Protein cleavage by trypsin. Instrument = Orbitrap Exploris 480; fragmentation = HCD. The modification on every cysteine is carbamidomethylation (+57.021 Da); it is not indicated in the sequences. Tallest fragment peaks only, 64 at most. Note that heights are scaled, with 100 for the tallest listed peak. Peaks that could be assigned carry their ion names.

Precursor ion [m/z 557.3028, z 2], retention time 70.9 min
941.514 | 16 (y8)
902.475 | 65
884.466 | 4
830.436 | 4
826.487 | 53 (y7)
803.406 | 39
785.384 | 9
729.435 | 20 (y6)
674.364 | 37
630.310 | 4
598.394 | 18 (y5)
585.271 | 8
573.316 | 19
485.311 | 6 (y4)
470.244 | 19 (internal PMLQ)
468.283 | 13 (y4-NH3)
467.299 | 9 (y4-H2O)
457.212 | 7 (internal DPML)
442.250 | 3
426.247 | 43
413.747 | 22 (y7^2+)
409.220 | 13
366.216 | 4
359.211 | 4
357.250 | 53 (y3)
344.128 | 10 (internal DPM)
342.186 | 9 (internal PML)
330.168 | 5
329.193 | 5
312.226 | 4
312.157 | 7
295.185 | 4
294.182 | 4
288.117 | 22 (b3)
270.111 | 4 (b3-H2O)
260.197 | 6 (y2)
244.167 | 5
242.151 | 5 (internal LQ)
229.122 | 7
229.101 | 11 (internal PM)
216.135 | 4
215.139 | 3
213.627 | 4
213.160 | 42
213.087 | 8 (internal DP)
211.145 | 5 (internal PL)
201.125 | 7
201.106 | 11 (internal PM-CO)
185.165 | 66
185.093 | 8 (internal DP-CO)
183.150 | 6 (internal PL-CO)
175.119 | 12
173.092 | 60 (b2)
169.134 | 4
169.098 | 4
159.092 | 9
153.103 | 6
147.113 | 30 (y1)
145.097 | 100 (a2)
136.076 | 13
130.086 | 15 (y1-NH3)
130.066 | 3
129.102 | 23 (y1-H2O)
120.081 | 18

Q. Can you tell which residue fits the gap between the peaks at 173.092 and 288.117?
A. gap=115.025; residue=aspartate (D); residue mass=115.027

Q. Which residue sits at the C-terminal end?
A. Lysine, i.e. K.

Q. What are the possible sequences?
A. TADPMLQPLK, probability 99%
Likely interfering peptide: VIVETFPPGR, 2+, precursor 557.81. Ions: y1 175.12, b2 213.16, b3 312.23, y3 329.19, y4 426.25, y5 573.32, y6 674.36, y7 803.41, y8 902.48